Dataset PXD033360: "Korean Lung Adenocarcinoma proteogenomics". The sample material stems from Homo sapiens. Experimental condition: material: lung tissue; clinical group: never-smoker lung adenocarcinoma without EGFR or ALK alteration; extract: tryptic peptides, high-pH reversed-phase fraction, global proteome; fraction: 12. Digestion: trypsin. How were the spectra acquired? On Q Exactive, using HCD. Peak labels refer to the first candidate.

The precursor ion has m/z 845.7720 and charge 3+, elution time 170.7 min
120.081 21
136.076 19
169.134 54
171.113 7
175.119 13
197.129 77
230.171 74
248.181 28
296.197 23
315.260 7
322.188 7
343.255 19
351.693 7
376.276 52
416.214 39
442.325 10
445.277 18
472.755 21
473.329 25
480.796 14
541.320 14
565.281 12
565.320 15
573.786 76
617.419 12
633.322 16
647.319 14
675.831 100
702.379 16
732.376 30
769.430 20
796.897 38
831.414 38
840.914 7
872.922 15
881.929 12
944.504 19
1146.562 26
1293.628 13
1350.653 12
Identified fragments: 565.320: b3 | 702.379: b4 | 351.693: b4^2+ | 831.414: b5 | 416.214: b5^2+ | 944.504: b6 | 472.755: b6^2+ | 1146.562: b8 | 573.786: b8^2+ | 1293.628: b9 | 647.319: b9^2+ | 1350.653: b10 | 675.831: b10^2+ | 732.376: b11^2+ | 796.897: b12^2+ | 171.113: y2-H2O | 881.929: b14-H2O^2+ | 169.134: int(PV-CO) | 197.129: int(PV) | 296.197: int(PVV) | 120.081: Imm-F | 230.171: tag ion
Best candidate: [TMT6plex]-TFSHELSDFGLESTAGEIPVVA
Estimated confidence: strong
Modifications: a TMT 6/10/11-plex tag on the N-terminus
Share of listed intensity explained: 70%
Backbone bonds with an ion: 9 of 21
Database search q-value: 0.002
Protein's organism: Homo sapiens
Neutral mass: 2534.294 Da